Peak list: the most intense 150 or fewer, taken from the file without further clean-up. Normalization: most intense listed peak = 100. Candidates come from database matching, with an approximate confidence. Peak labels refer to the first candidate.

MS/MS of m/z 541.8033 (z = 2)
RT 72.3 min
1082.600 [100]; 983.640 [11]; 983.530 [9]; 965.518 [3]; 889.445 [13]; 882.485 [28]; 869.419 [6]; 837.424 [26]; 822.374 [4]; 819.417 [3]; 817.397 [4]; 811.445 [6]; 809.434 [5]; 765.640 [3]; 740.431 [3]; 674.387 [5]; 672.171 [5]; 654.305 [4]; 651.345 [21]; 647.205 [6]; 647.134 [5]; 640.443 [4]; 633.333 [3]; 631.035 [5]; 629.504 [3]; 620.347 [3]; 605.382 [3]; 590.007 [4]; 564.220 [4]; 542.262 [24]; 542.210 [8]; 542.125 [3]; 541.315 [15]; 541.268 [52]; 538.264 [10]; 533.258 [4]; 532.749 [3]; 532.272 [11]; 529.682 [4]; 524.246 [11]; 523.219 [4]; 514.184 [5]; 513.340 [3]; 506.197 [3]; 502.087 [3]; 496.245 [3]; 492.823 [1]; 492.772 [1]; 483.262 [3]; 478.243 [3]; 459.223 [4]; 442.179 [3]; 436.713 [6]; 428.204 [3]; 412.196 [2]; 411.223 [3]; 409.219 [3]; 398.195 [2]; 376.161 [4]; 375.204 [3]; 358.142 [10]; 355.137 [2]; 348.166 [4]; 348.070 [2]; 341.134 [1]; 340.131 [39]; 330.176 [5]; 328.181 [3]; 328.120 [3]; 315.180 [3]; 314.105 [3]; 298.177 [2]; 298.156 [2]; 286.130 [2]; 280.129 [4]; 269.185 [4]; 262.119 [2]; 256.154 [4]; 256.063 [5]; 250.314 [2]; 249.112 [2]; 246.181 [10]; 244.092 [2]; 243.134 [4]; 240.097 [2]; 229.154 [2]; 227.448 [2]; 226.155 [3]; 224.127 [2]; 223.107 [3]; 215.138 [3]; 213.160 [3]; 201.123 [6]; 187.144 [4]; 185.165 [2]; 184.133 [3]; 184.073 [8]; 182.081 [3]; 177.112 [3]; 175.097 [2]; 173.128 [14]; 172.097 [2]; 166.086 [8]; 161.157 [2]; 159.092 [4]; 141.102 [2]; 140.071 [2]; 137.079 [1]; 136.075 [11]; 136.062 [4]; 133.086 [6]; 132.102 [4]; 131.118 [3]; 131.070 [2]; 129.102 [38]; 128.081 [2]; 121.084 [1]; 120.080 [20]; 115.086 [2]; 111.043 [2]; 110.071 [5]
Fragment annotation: 110.071 imm. H; 159.092 imm. W; 173.128 a2+; 201.123 b2+; 229.154 y2-NH3+; 246.181 y2+; 409.219 b4+; 483.262 b8++; 538.264 b5+; 633.333 b6-H2O+; 651.345 b6+; 674.387 y5+; 809.434 a7+; 811.445 y6+; 819.417 b7-H2O+; 837.424 b7+; 882.485 y7+; 965.518 b8+; 1082.600 precursor+
Best match: SLAHELWKV (99%)
Modified residues: none
From protein: Trinucleotide repeat-containing gene 6A protein (TNRC6A, Q8NDV7)
Organism: Homo sapiens

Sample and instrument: Biological source: Homo sapiens. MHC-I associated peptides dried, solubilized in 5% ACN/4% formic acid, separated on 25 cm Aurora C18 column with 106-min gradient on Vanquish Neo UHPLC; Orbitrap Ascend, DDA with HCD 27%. Sample conditions: strain: CAMA-1; material: cell line; health: breast adenocarcinoma (HR+); treatment: abemaciclib. Protease treatment was omitted before the peptides were measured. The instrument in this experiment was LTQ FT.